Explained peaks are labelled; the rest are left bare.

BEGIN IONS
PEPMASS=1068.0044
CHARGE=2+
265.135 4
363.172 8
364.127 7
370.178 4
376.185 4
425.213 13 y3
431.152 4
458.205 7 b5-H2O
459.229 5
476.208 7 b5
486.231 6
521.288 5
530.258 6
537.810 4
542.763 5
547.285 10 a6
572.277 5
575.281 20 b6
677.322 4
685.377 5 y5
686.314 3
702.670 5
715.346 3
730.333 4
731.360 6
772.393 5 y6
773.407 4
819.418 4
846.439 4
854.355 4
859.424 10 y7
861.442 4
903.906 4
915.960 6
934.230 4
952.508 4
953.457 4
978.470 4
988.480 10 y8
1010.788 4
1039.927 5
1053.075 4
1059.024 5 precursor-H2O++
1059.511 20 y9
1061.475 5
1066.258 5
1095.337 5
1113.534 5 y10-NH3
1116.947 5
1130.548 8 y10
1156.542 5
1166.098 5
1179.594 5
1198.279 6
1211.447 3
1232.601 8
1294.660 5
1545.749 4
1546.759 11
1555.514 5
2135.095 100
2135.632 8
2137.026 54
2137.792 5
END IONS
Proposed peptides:
  M(ox)GASLVSIETAAESSFLSYR (high, 90%)
Mods: oxidation on M1 | Molecular formula: C92H147N23O33S | Calculated mass: 2134.0252 Da | Error: -14.5 ppm | Intensity explained: 24% | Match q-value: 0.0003 | Residues the ladder does not order: M1-L5, S7-T10, F16-L17, S18-R20

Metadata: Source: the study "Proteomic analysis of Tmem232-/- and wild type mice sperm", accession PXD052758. The biological source of the sample is Mus musculus. Sample conditions: material: sperm from caudal epididymis; time: 8 weeks old; multiplexed genotypes: Tmem232 knockout and wild type. Protein cleavage by trypsin. Instrument | timsTOF Pro. Fragment peaks have been charge-reduced to 1+ wherever their charge could be determined.